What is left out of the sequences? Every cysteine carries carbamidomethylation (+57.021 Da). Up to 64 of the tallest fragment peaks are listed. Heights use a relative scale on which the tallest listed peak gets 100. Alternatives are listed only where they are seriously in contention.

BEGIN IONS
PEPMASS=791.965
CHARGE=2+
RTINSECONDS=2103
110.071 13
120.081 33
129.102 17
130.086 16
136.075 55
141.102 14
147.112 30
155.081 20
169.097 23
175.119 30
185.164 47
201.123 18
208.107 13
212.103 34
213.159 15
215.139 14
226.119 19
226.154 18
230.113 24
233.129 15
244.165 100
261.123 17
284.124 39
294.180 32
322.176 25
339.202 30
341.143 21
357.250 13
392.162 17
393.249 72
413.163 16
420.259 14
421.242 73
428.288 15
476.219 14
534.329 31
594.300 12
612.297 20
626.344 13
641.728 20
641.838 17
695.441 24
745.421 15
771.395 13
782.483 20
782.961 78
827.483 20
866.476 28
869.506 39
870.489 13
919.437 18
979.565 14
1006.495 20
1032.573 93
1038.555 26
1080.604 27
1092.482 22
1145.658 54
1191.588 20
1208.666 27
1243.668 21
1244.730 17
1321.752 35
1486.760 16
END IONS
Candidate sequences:
1. QPLVIYSSPAVALPK	very strong
Mods: none | Chemical formula: C75H123N17O20 | Matched intensity: 56%
Labelled peaks:
| m/z | ion |
|---|---|
| 129.102 | y1-H2O |
| 130.086 | y1-NH3 |
| 136.075 | immonium Y |
| 141.102 | internal PA-CO |
| 147.112 | y1 |
| 169.097 | internal PA |
| 185.164 | internal LV-CO |
| 208.107 | b2-H2O |
| 213.159 | internal LV |
| 226.119 | b2 |
| 226.154 | y2-H2O |
| 244.165 | y2 |
| 322.176 | b3-NH3 |
| 339.202 | b3 |
| 357.250 | y3 |
| 420.259 | b4-H2O |
| 421.242 | b4-NH3 |
| 428.288 | y4 |
| 534.329 | b5-NH3 |
| 695.441 | y7 |
| 782.483 | y8 |
| 782.961 | parent-H2O++ |
| 869.506 | y9 |
| 1032.573 | y10 |
| 1038.555 | b10-H2O |
| 1145.658 | y11 |
| 1208.666 | b12-H2O |
| 1244.730 | y12 |
| 1321.752 | b13-H2O |

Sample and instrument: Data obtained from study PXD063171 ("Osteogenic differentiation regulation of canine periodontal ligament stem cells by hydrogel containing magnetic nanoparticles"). This sample is of Canis lupus lupus origin. Sample conditions: material: periodontal ligament stem cells. The proteins were cleaved with trypsin. Acquired on Q Exactive.